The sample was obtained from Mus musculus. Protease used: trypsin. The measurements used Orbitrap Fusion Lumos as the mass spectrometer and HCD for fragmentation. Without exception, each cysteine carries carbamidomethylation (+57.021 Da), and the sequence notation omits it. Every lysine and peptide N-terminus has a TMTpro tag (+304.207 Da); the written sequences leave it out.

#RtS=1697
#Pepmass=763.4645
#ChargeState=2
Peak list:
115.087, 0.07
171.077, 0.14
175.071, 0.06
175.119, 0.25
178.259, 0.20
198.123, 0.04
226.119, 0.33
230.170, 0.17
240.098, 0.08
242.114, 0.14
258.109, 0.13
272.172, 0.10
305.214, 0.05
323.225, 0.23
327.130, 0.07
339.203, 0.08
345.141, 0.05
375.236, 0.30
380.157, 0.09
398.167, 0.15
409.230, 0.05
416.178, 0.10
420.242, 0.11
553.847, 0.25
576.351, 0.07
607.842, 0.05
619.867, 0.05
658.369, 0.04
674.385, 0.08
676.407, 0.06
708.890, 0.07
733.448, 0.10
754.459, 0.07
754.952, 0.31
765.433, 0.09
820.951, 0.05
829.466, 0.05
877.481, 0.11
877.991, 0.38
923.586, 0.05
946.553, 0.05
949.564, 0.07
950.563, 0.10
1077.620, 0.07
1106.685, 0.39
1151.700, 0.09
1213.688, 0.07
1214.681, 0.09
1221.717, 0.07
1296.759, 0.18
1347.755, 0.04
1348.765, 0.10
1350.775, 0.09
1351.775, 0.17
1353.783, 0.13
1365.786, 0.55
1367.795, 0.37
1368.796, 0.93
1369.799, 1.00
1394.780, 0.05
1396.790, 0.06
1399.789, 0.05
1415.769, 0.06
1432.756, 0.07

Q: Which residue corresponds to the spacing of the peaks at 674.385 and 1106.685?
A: The step is 432.300; lysine (K) with a TMTpro tag has residue mass 432.302 and matches it.

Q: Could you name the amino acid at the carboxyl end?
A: Arginine (R).

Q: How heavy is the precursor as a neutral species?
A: That works out to 1524.914 Da: (m/z − 1.00728) × 2.

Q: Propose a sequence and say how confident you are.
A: DKAVESLR [99%]

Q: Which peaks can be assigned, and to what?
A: 175.119 (y(1)) | 305.214 (intact tag) | 375.236 (y(3)) | 420.242 (b(1)) | 553.847 (y(7)++) | 576.351 (b(5)++) | 619.867 (b(6)++) | 674.385 (y(6)) | 676.407 (b(7)++) | 754.459 (precursor-H2O++) | 754.952 (precursor-NH3++) | 923.586 (b(3)) | 1106.685 (y(7)) | 1151.700 (b(5))

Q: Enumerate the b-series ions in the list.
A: b1, b3, b5, b6 and b7.

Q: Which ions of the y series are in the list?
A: y1, y3, y6 and y7.

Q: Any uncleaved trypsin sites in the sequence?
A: 1 in total, after K2.